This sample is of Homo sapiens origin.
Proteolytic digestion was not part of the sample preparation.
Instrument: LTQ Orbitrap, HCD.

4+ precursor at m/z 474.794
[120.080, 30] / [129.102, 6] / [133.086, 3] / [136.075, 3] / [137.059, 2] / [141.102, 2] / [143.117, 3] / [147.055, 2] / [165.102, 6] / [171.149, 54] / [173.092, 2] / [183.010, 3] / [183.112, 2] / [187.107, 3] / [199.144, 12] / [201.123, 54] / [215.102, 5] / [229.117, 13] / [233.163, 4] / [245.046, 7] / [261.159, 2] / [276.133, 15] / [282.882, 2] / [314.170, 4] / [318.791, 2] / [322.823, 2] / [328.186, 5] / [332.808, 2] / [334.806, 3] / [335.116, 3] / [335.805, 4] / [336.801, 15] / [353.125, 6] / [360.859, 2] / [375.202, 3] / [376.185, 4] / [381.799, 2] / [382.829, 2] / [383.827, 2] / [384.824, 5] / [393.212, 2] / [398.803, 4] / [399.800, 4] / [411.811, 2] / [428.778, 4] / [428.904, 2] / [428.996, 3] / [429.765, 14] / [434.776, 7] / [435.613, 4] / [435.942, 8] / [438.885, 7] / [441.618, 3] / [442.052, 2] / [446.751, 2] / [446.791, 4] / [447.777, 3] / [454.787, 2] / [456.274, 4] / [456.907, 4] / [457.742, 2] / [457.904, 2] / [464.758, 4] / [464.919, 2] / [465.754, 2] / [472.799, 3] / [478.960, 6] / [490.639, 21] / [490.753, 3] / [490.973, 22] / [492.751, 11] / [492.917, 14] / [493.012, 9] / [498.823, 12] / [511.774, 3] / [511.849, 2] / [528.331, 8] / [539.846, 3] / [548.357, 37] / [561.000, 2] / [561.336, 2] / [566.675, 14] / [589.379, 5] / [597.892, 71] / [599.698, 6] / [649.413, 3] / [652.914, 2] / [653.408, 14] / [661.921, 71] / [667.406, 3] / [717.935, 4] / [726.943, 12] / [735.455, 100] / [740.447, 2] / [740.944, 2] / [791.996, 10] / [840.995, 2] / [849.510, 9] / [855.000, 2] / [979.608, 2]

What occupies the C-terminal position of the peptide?
Glycine, G.

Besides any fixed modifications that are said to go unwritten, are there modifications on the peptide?
None.

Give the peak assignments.
173.092 (y(2) +PG), 165.102 (y(3)^2 +R), 434.776 (y(8)^2), 498.823 (y(9)^2 +K), 548.357 (y(10)^2 +V), 597.892 (y(11)^2 +V), 661.921 (y(12)^2 +Q), 441.618 (y(12)^3), 735.455 (y(13)^2 +F), 490.639 (y(13)^3), 791.996 (y(14)^2 +I), 849.510 (y(15)^2 +D), 566.675 (y(15)^3), 599.698 (y(16)^3 +V), 199.144 (b(2) +VV), 314.170 (b(3) +D), 979.608 (y(9)-NH3), 539.846 (y(10)-NH3^2), 589.379 (y(11)-NH3^2), 653.408 (y(12)-NH3^2), 726.943 (y(13)-NH3^2), 840.995 (y(15)-NH3^2), 740.447 (b(13)-NH3^2), 171.149 (a(2)), 187.107 (internal VD-CO), 201.123 (internal DI-CO), 215.102 (internal VD), 229.117 (internal DI), 233.163 (internal IF-CO), 261.159 (internal IF), 276.133 (internal FQ), 328.186 (internal VDI), 375.202 (internal FQV), 376.185 (internal DIF), 120.080 (immonium F), 490.973 (y(13)^3+i), 740.944 (b(13)-NH3^2+i)

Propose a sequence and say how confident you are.
VVDIFQVVKALRKARPG [99%]